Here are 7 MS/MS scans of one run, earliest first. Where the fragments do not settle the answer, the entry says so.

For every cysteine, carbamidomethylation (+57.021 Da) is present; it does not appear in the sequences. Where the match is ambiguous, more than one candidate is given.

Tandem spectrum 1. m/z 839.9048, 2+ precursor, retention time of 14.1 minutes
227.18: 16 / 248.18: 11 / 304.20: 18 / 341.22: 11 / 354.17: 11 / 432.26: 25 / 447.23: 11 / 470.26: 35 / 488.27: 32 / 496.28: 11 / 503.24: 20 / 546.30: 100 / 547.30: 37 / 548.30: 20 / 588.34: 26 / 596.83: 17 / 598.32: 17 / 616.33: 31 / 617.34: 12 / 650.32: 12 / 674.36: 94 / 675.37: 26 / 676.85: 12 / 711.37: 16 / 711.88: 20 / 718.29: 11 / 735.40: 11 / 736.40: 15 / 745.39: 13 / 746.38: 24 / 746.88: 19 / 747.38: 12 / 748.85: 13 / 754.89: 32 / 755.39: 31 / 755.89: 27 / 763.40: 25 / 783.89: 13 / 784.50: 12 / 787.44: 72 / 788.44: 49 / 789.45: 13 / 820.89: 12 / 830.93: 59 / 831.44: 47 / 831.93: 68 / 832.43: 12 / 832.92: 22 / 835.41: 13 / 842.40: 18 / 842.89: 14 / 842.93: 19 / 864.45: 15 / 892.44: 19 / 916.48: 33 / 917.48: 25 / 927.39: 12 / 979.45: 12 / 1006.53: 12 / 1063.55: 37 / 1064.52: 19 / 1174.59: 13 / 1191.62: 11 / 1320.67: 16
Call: GISTEQFELQNQER
Probability: 0.99
Modifications: none
Precursor mass error: -0.5 ppm
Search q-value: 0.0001
Protein: Kinetochore protein NDC80 (NDC80, P40460)
Identified fragments:
227.18: 16 = ? / 248.18: 11 = ? / 304.20: 18 = y2 / 341.22: 11 = b4-H2O / 354.17: 11 = ? / 432.26: 25 = y3 / 447.23: 11 = ? / 470.26: 35 = b5-H2O / 488.27: 32 = b5 / 496.28: 11 = ? / 503.24: 20 = ? / 546.30: 100 = y4 / 547.30: 37 = y4 isotope / 548.30: 20 = ? / 588.34: 26 = a6 / 596.83: 17 = ? / 598.32: 17 = b6-H2O / 616.33: 31 = b6 / 617.34: 12 = b6 isotope / 650.32: 12 = ? / 674.36: 94 = y5 / 675.37: 26 = y5 isotope / 676.85: 12 = ? / 711.37: 16 = y11++ / 711.88: 20 = ? / 718.29: 11 = ? / 735.40: 11 = a7 / 736.40: 15 = ? / 745.39: 13 = b7-H2O / 746.38: 24 = b7-NH3 / 746.88: 19 = ? / 747.38: 12 = ? / 748.85: 13 = ? / 754.89: 32 = y12++ / 755.39: 31 = ? / 755.89: 27 = ? / 763.40: 25 = b7 / 783.89: 13 = ? / 784.50: 12 = ? / 787.44: 72 = y6 / 788.44: 49 = ? / 789.45: 13 = ? / 820.89: 12 = ? / 830.93: 59 = p-H2O++ / 831.44: 47 = ? / 831.93: 68 = ? / 832.43: 12 = ? / 832.92: 22 = ? / 835.41: 13 = ? / 842.40: 18 = ? / 842.89: 14 = ? / 842.93: 19 = ? / 864.45: 15 = a8 / 892.44: 19 = b8 / 916.48: 33 = y7 / 917.48: 25 = y7 isotope / 927.39: 12 = ? / 979.45: 12 = ? / 1006.53: 12 = ? / 1063.55: 37 = y8 / 1064.52: 19 = y8 isotope / 1174.59: 13 = y9-NH3 / 1191.62: 11 = y9 / 1320.67: 16 = y10

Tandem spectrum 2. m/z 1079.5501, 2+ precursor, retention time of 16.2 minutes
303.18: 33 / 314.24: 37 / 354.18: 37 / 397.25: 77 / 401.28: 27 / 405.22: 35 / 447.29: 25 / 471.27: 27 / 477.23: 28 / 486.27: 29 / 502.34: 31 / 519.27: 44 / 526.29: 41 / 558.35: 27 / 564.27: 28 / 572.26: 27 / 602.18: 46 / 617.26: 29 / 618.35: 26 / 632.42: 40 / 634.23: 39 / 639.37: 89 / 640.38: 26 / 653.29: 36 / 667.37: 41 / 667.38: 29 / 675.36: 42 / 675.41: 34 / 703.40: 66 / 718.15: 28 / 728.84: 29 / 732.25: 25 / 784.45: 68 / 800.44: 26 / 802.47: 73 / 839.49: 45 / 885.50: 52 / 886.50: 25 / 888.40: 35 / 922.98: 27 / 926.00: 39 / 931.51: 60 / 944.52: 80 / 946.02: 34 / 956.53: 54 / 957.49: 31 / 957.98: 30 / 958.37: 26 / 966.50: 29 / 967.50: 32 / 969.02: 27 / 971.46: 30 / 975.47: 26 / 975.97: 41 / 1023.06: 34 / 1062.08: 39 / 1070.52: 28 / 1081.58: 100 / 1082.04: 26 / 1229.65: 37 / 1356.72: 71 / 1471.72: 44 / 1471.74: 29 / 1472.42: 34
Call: IISSQSSVQSNTSSILESYK
Probability: 0.99
Modifications: none
Precursor mass error: +2.6 ppm
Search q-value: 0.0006
Protein: Glutamine sensor PIB2 (PIB2, P53191)
Identified fragments:
303.18: 33 = ? / 314.24: 37 = b3 / 354.18: 37 = ? / 397.25: 77 = y3 / 401.28: 27 = b4 / 405.22: 35 = ? / 447.29: 25 = ? / 471.27: 27 = ? / 477.23: 28 = ? / 486.27: 29 = ? / 502.34: 31 = ? / 519.27: 44 = ? / 526.29: 41 = y4 / 558.35: 27 = ? / 564.27: 28 = ? / 572.26: 27 = ? / 602.18: 46 = ? / 617.26: 29 = ? / 618.35: 26 = ? / 632.42: 40 = ? / 634.23: 39 = ? / 639.37: 89 = y5 / 640.38: 26 = y5 isotope / 653.29: 36 = ? / 667.37: 41 = ? / 667.38: 29 = ? / 675.36: 42 = a7 / 675.41: 34 = ? / 703.40: 66 = b7 / 718.15: 28 = ? / 728.84: 29 = ? / 732.25: 25 = ? / 784.45: 68 = b8-H2O / 800.44: 26 = ? / 802.47: 73 = b8 / 839.49: 45 = y7 / 885.50: 52 = ? / 886.50: 25 = ? / 888.40: 35 = ? / 922.98: 27 = y17++ / 926.00: 39 = ? / 931.51: 60 = ? / 944.52: 80 = ? / 946.02: 34 = ? / 956.53: 54 = ? / 957.49: 31 = ? / 957.98: 30 = ? / 958.37: 26 = ? / 966.50: 29 = y18++ / 967.50: 32 = ? / 969.02: 27 = ? / 971.46: 30 = ? / 975.47: 26 = ? / 975.97: 41 = ? / 1023.06: 34 = y19++ / 1062.08: 39 = ? / 1070.52: 28 = p-H2O++ / 1081.58: 100 = ? / 1082.04: 26 = ? / 1229.65: 37 = ? / 1356.72: 71 = y12 / 1471.72: 44 = ? / 1471.74: 29 = ? / 1472.42: 34 = ?

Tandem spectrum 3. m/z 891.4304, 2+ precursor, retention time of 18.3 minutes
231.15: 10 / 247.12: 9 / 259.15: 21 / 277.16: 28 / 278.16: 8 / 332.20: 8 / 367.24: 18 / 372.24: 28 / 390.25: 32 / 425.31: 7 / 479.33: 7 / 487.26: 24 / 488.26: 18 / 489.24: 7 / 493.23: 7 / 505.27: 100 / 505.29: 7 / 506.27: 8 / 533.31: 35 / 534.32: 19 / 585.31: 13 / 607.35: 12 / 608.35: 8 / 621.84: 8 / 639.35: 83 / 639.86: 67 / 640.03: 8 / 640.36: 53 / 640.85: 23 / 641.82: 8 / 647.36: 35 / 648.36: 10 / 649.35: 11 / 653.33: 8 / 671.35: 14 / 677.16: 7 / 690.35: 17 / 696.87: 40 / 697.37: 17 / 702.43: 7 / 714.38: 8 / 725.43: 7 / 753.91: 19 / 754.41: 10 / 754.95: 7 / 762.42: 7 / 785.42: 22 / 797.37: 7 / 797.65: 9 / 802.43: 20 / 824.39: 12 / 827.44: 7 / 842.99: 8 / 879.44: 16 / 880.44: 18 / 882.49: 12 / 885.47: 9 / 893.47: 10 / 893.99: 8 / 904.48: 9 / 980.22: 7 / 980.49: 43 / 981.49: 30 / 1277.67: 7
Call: EFIDPSITTMNPAM(+15.99)AK
Probability: 0.90
Modifications: oxidation on M14
Precursor mass error: +4.9 ppm
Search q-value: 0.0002
Protein: Lysophosphatidic acid:oleoyl-CoA acyltransferase 1 (LOA1, Q06508)
Identified fragments:
231.15: 10 = ? / 247.12: 9 = ? / 259.15: 21 = b2-H2O / 277.16: 28 = b2 / 278.16: 8 = ? / 332.20: 8 = ? / 367.24: 18 = ? / 372.24: 28 = b3-H2O / 390.25: 32 = b3 / 425.31: 7 = ? / 479.33: 7 = ? / 487.26: 24 = b4-H2O / 488.26: 18 = ? / 489.24: 7 = ? / 493.23: 7 = ? / 505.27: 100 = b4 / 505.29: 7 = ? / 506.27: 8 = ? / 533.31: 35 = y5 / 534.32: 19 = ? / 585.31: 13 = b5-NH3 / 607.35: 12 = ? / 608.35: 8 = ? / 621.84: 8 = ? / 639.35: 83 = y12++ / 639.86: 67 = ? / 640.03: 8 = ? / 640.36: 53 = ? / 640.85: 23 = ? / 641.82: 8 = ? / 647.36: 35 = y6 / 648.36: 10 = y6 isotope / 649.35: 11 = ? / 653.33: 8 = ? / 671.35: 14 = b6-H2O / 677.16: 7 = ? / 690.35: 17 = ? / 696.87: 40 = y13++ / 697.37: 17 = ? / 702.43: 7 = ? / 714.38: 8 = ? / 725.43: 7 = ? / 753.91: 19 = ? / 754.41: 10 = ? / 754.95: 7 = ? / 762.42: 7 = ? / 785.42: 22 = b7-NH3 / 797.37: 7 = ? / 797.65: 9 = ? / 802.43: 20 = b7 / 824.39: 12 = ? / 827.44: 7 = ? / 842.99: 8 = ? / 879.44: 16 = y8 / 880.44: 18 = ? / 882.49: 12 = p-H2O++ / 885.47: 9 = b8-H2O / 893.47: 10 = ? / 893.99: 8 = ? / 904.48: 9 = ? / 980.22: 7 = ? / 980.49: 43 = y9 / 981.49: 30 = y9 isotope / 1277.67: 7 = y12

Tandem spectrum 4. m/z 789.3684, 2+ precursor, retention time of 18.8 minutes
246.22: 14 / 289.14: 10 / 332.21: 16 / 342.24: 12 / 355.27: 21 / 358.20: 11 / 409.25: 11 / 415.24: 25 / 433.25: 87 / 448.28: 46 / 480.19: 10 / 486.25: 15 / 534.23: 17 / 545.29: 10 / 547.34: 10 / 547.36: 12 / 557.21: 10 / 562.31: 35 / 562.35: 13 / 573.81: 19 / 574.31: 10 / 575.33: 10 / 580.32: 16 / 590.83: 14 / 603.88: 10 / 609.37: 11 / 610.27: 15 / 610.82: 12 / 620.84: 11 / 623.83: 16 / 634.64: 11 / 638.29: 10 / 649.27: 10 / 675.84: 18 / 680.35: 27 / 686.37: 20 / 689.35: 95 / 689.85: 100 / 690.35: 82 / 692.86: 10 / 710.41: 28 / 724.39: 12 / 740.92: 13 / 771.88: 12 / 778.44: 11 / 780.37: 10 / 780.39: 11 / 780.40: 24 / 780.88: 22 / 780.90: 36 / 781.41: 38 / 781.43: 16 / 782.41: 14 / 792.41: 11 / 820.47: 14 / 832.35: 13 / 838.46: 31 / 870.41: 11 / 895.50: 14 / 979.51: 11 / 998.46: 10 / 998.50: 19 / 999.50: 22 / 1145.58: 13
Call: TVMTFCQYVDSVK
Probability: 0.99
Modifications: only the fixed ones
Precursor mass error: -2.7 ppm
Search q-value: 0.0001
Protein: Peptidyl-prolyl cis-trans isomerase CYP8 (CPR8, P53728)
Identified fragments:
246.22: 14 = y2 / 289.14: 10 = ? / 332.21: 16 = b3 / 342.24: 12 = ? / 355.27: 21 = ? / 358.20: 11 = ? / 409.25: 11 = ? / 415.24: 25 = b4-H2O / 433.25: 87 = b4 / 448.28: 46 = y4 / 480.19: 10 = ? / 486.25: 15 = ? / 534.23: 17 = ? / 545.29: 10 = ? / 547.34: 10 = ? / 547.36: 12 = y5 / 557.21: 10 = ? / 562.31: 35 = b5-H2O / 562.35: 13 = ? / 573.81: 19 = ? / 574.31: 10 = ? / 575.33: 10 = ? / 580.32: 16 = b5 / 590.83: 14 = ? / 603.88: 10 = ? / 609.37: 11 = ? / 610.27: 15 = ? / 610.82: 12 = ? / 620.84: 11 = ? / 623.83: 16 = y10++ / 634.64: 11 = ? / 638.29: 10 = ? / 649.27: 10 = ? / 675.84: 18 = ? / 680.35: 27 = ? / 686.37: 20 = ? / 689.35: 95 = y11++ / 689.85: 100 = ? / 690.35: 82 = ? / 692.86: 10 = ? / 710.41: 28 = y6 / 724.39: 12 = ? / 740.92: 13 = ? / 771.88: 12 = ? / 778.44: 11 = ? / 780.37: 10 = ? / 780.39: 11 = ? / 780.40: 24 = p-H2O++ / 780.88: 22 = ? / 780.90: 36 = ? / 781.41: 38 = ? / 781.43: 16 = ? / 782.41: 14 = ? / 792.41: 11 = ? / 820.47: 14 = y7-H2O / 832.35: 13 = ? / 838.46: 31 = y7 / 870.41: 11 = ? / 895.50: 14 = ? / 979.51: 11 = ? / 998.46: 10 = ? / 998.50: 19 = y8 / 999.50: 22 = ? / 1145.58: 13 = y9

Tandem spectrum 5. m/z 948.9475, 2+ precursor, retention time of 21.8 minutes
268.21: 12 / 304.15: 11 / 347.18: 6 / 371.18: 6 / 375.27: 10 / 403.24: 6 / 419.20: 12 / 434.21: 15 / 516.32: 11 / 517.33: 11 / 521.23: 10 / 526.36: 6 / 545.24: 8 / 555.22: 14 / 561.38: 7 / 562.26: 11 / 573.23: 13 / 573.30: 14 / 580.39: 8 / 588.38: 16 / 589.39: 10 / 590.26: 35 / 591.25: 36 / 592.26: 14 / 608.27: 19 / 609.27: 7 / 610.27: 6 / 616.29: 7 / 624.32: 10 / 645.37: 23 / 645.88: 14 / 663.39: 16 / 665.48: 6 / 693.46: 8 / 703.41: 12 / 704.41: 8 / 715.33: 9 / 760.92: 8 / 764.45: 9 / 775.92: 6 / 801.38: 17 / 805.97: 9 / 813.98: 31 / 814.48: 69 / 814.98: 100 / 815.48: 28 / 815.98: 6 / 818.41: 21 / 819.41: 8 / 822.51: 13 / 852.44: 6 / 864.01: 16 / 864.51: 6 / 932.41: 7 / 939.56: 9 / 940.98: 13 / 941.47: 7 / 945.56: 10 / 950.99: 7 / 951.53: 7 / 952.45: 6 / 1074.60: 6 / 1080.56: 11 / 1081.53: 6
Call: DNFGSSPLMPSTFLNNR
Probability: 0.99
Modifications: none
Precursor mass error: -1.7 ppm
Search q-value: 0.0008
Protein: Uncharacterized plasma membrane protein YNL194C (YNL194C, P40169)
Identified fragments:
268.21: 12 = ? / 304.15: 11 = ? / 347.18: 6 = ? / 371.18: 6 = ? / 375.27: 10 = ? / 403.24: 6 = y3 / 419.20: 12 = ? / 434.21: 15 = b4 / 516.32: 11 = y4 / 517.33: 11 = ? / 521.23: 10 = b5 / 526.36: 6 = ? / 545.24: 8 = ? / 555.22: 14 = ? / 561.38: 7 = ? / 562.26: 11 = ? / 573.23: 13 = ? / 573.30: 14 = ? / 580.39: 8 = a6 / 588.38: 16 = ? / 589.39: 10 = ? / 590.26: 35 = b6-H2O / 591.25: 36 = b6-NH3 / 592.26: 14 = b6-NH3 isotope / 608.27: 19 = b6 / 609.27: 7 = b6 isotope / 610.27: 6 = ? / 616.29: 7 = ? / 624.32: 10 = ? / 645.37: 23 = y5-H2O or y11++ / 645.88: 14 = ? / 663.39: 16 = y5 / 665.48: 6 = ? / 693.46: 8 = ? / 703.41: 12 = ? / 704.41: 8 = ? / 715.33: 9 = ? / 760.92: 8 = y14++ / 764.45: 9 = y6 / 775.92: 6 = ? / 801.38: 17 = b8-NH3 / 805.97: 9 = ? / 813.98: 31 = ? / 814.48: 69 = ? / 814.98: 100 = ? / 815.48: 28 = ? / 815.98: 6 = ? / 818.41: 21 = b8 / 819.41: 8 = b8 isotope / 822.51: 13 = ? / 852.44: 6 = ? / 864.01: 16 = ? / 864.51: 6 = ? / 932.41: 7 = b9-NH3 / 939.56: 9 = ? / 940.98: 13 = ? / 941.47: 7 = ? / 945.56: 10 = ? / 950.99: 7 = ? / 951.53: 7 = ? / 952.45: 6 = ? / 1074.60: 6 = ? / 1080.56: 11 = ? / 1081.53: 6 = ?

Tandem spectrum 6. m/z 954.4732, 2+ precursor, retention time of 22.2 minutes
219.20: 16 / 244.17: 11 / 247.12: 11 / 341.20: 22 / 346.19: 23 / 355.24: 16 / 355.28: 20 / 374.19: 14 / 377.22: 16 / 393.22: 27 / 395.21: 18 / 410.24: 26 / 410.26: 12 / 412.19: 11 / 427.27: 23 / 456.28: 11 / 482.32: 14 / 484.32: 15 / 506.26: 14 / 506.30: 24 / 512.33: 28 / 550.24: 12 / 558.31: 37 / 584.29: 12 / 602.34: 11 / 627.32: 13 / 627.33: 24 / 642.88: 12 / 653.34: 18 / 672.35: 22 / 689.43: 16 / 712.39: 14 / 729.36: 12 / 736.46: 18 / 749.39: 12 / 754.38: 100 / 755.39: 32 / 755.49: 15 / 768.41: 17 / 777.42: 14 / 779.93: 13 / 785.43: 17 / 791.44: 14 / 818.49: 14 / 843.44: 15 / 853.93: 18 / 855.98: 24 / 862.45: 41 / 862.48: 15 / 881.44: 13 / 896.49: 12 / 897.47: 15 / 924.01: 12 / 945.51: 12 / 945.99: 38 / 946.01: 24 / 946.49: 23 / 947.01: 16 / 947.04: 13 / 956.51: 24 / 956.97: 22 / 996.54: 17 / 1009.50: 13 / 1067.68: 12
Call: ALQNMNLQQITM(+15.99)IMDK
Probability: 0.95
Modifications: oxidation on M12
Precursor mass error: +0.2 ppm
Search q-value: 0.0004
Protein: Vacuolar protein-sorting-associated protein 46 (DID2, P69771)
Identified fragments:
219.20: 16 = ? / 244.17: 11 = y2-H2O / 247.12: 11 = ? / 341.20: 22 = ? / 346.19: 23 = ? / 355.24: 16 = ? / 355.28: 20 = ? / 374.19: 14 = ? / 377.22: 16 = ? / 393.22: 27 = y3 / 395.21: 18 = ? / 410.24: 26 = b4-NH3 / 410.26: 12 = ? / 412.19: 11 = ? / 427.27: 23 = b4 / 456.28: 11 = ? / 482.32: 14 = ? / 484.32: 15 = ? / 506.26: 14 = ? / 506.30: 24 = y4 / 512.33: 28 = ? / 550.24: 12 = ? / 558.31: 37 = b5 / 584.29: 12 = ? / 602.34: 11 = ? / 627.32: 13 = ? / 627.33: 24 = ? / 642.88: 12 = ? / 653.34: 18 = y5 / 672.35: 22 = b6 / 689.43: 16 = ? / 712.39: 14 = ? / 729.36: 12 = ? / 736.46: 18 = ? / 749.39: 12 = ? / 754.38: 100 = y6 / 755.39: 32 = y6 isotope / 755.49: 15 = ? / 768.41: 17 = b7-NH3 / 777.42: 14 = ? / 779.93: 13 = ? / 785.43: 17 = b7 / 791.44: 14 = ? / 818.49: 14 = ? / 843.44: 15 = ? / 853.93: 18 = ? / 855.98: 24 = ? / 862.45: 41 = y14++ / 862.48: 15 = ? / 881.44: 13 = ? / 896.49: 12 = b8-NH3 / 897.47: 15 = ? / 924.01: 12 = ? / 945.51: 12 = p-H2O++ / 945.99: 38 = ? / 946.01: 24 = ? / 946.49: 23 = ? / 947.01: 16 = ? / 947.04: 13 = ? / 956.51: 24 = ? / 956.97: 22 = ? / 996.54: 17 = ? / 1009.50: 13 = ? / 1067.68: 12 = ?

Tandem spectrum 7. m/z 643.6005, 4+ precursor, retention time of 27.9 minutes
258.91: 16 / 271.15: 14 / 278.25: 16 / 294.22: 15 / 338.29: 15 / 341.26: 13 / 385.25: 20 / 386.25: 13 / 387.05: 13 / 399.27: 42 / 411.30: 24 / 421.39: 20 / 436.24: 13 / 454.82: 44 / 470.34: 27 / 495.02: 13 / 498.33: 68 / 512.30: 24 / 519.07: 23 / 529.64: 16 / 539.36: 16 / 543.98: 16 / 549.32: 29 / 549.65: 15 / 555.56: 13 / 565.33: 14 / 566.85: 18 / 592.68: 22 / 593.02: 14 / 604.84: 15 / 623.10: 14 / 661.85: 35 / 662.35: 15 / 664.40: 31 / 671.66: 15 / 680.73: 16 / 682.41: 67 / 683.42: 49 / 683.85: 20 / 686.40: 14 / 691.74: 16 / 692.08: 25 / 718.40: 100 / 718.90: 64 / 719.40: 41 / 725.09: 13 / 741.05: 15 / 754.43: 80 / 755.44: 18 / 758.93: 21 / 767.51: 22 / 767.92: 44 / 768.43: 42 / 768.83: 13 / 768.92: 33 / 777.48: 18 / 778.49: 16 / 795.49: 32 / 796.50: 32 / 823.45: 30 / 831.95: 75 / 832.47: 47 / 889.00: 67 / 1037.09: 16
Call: RNLKGLNLNLHPDVGNNGQLQEK
Probability: 0.75
Other contenders: other - 0.25
Identified fragments:
258.91: 16 = ? / 271.15: 14 = b2 / 278.25: 16 = ? / 294.22: 15 = ? / 338.29: 15 = ? / 341.26: 13 = ? / 385.25: 20 = ? / 386.25: 13 = ? / 387.05: 13 = ? / 399.27: 42 = ? / 411.30: 24 = ? / 421.39: 20 = ? / 436.24: 13 = ? / 454.82: 44 = ? / 470.34: 27 = ? / 495.02: 13 = ? / 498.33: 68 = ? / 512.30: 24 = b4 or b9++ / 519.07: 23 = ? / 529.64: 16 = ? / 539.36: 16 = ? / 543.98: 16 = y10++ / 549.32: 29 = ? / 549.65: 15 = ? / 555.56: 13 = ? / 565.33: 14 = ? / 566.85: 18 = ? / 592.68: 22 = ? / 593.02: 14 = ? / 604.84: 15 = ? / 623.10: 14 = ? / 661.85: 35 = ? / 662.35: 15 = ? / 664.40: 31 = b6-H2O / 671.66: 15 = ? / 680.73: 16 = ? / 682.41: 67 = b6 / 683.42: 49 = ? / 683.85: 20 = ? / 686.40: 14 = ? / 691.74: 16 = ? / 692.08: 25 = ? / 718.40: 100 = y13++ / 718.90: 64 = ? / 719.40: 41 = ? / 725.09: 13 = ? / 741.05: 15 = ? / 754.43: 80 = ? / 755.44: 18 = ? / 758.93: 21 = ? / 767.51: 22 = ? / 767.92: 44 = y21+++ / 768.43: 42 = ? / 768.83: 13 = ? / 768.92: 33 = ? / 777.48: 18 = ? / 778.49: 16 = ? / 795.49: 32 = ? / 796.50: 32 = b7 / 823.45: 30 = ? / 831.95: 75 = y15++ / 832.47: 47 = ? / 889.00: 67 = ? / 1037.09: 16 = ?

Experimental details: The specimen is from Saccharomyces cerevisiae. Experimental condition: strain: BY4741; material: isolated vacuoles; genotype: vps35 deletion; time: stationary phase. Digest: trypsin. Fragment masses are of low resolution, good to about 0.5 m/z.